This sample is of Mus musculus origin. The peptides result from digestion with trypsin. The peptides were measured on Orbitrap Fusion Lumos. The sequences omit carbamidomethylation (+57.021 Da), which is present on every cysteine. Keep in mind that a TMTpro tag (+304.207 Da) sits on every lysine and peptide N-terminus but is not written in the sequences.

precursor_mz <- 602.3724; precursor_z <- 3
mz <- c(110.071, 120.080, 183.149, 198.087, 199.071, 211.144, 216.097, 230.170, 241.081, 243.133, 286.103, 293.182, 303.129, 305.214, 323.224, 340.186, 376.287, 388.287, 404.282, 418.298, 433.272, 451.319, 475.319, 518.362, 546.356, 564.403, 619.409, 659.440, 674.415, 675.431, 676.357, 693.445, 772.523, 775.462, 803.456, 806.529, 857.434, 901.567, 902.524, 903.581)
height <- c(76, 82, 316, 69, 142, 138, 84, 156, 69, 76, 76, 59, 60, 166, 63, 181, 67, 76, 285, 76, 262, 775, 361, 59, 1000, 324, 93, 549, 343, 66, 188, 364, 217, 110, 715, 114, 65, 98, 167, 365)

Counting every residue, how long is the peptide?
11 residues in total.

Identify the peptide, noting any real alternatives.
  VAAQEVPIEIK (0.99)

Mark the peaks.
b3 (546.356), y1 (451.319), b5 (803.456), y5 (903.581), y3 (693.445), b2 (475.319), b4 (674.415), y2 (564.403), internal-PI-CO (183.149), b1 (404.282), internal-PIE (340.186), b6 (902.524), intact tag (305.214), internal-PI (211.144), y4 (806.529), a5 (775.462), internal-IE (243.133), a1 (376.287), y3-H2O (675.431), a3 (518.362)

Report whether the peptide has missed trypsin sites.
No site was missed.

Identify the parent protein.
Acyl-coenzyme A thioesterase 8 (Acot8, P58137), residues 179 to 189.

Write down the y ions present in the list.
y1, y2, y3, y4 and y5.

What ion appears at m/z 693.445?
m/z 693.445 is identified as y3, representing the last 3 residues (EIK), charge 1+.